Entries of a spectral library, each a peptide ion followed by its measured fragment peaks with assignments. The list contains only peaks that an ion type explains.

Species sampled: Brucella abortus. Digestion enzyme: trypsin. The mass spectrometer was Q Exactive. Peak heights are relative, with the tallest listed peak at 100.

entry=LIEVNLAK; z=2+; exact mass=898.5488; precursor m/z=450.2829
M/Z	Height	annotation
129.1024	23	y1-18
130.0866	6	y1-17
147.1129	9	y1
199.1810	100	a2
218.1492	7	y2
227.1759	19	b2
325.1516	26	int EVN-18
331.2325	9	y3
343.1615	31	int EVN
428.2556	6	y4-17
445.2759	7	y4
456.2470	9	int IEVN
544.3475	20	y5
655.3740	7	y6-18
673.3885	92	y6
786.4763	22	y7
Certainty: 0.99